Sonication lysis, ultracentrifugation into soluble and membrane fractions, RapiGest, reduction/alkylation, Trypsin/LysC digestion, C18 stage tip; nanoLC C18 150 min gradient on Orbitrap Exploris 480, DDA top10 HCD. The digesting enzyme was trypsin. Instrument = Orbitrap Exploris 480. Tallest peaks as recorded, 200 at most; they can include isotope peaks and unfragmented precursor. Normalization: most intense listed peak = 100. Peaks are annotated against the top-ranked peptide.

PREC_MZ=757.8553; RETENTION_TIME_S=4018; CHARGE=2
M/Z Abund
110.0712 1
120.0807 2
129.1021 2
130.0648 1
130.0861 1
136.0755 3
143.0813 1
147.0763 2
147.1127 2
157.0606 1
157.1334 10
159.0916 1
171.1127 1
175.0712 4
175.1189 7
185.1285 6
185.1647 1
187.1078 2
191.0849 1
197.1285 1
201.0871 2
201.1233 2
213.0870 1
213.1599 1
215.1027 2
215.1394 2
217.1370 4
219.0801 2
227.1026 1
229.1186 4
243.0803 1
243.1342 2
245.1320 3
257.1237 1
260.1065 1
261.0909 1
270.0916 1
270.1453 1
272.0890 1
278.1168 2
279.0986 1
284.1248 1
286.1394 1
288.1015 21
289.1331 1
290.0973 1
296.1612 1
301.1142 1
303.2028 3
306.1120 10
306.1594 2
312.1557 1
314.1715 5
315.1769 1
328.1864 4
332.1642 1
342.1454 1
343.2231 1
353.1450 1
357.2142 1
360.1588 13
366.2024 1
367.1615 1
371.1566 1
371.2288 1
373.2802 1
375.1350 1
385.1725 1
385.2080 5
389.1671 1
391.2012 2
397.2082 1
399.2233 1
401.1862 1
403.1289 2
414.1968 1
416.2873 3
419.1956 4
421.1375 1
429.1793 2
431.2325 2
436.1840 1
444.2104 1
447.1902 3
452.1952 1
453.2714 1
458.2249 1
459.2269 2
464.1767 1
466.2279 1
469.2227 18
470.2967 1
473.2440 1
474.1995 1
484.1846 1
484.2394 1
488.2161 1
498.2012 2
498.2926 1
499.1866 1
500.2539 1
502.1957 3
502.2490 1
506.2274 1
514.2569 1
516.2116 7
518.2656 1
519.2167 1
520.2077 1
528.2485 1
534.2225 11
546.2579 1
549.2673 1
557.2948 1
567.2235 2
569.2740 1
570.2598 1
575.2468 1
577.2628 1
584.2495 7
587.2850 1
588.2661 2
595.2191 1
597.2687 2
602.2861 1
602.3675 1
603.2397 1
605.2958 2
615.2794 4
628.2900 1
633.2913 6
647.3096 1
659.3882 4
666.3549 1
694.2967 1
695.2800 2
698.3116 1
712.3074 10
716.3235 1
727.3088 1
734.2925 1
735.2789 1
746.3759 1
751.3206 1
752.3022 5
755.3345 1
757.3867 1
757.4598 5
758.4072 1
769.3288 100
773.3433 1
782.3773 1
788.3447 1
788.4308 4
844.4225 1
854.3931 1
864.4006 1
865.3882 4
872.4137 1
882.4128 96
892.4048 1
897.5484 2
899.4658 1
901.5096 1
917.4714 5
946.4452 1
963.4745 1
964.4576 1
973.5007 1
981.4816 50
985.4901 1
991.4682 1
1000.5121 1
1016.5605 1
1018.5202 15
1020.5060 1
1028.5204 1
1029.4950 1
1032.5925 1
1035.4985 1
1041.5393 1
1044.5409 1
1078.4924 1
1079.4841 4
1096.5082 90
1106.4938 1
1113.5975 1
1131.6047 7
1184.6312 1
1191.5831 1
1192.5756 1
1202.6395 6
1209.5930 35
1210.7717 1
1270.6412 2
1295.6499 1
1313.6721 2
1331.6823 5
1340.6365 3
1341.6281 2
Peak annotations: 175.1189 y1; 306.1594 y2; 469.2227 y3; 584.2495 y4; 712.3074 y5; 769.3288 y6; 385.1725 y6^2+; 882.4128 y7; 981.4816 y8; 1096.5082 y9; 1209.5930 y10; 605.2958 y10^2+; 1340.6365 y11; 175.0712 b2; 306.1120 b3; 419.1956 b4; 534.2225 b5; 633.2913 b6; 746.3759 b7; 289.1331 y2-NH3; 452.1952 y3-NH3; 567.2235 y4-NH3; 694.2967 y5-H2O; 695.2800 y5-NH3; 751.3206 y6-H2O; 752.3022 y6-NH3; 864.4006 y7-H2O; 865.3882 y7-NH3; 963.4745 y8-H2O; 964.4576 y8-NH3; 1078.4924 y9-H2O; 1079.4841 y9-NH3; 1191.5831 y10-H2O; 1192.5756 y10-NH3; 157.0606 b2-H2O; 288.1015 b3-H2O; 401.1862 b4-H2O; 516.2116 b5-H2O; 615.2794 b6-H2O; 147.0763 a2; 278.1168 a3; 391.2012 a4; 506.2274 a5; 171.1127 int(IG); 185.1647 int(VI-CO); 187.1078 int(DV-CO); 191.0849 int(SM-CO); 201.1233 int(LD-CO); 213.1599 int(VI); 215.1027 int(DV); 217.1370 int(ML-CO); 219.0801 int(SM); 229.1186 int(LD); 245.1320 int(ML); 279.0986 int(DY); 301.1142 int(GQD); 328.1864 int(LDV); 332.1642 int(SML); 360.1588 int(MLD); 385.2080 int(DVIG); 414.1968 int(IGQD); 447.1902 int(SMLD); 459.2269 int(MLDV); 464.1767 int(GQDY); 136.0755 Y immonium
Possible identities:
- SSMLDVIGQDYMR (99%)
Modifications: none | Precursor error: +3.7 ppm | Intensity explained: 76% | Bond coverage: 11 of 12 | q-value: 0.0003 | Precursor neutral mass: 1513.696 Da | Residues the ladder does not order: none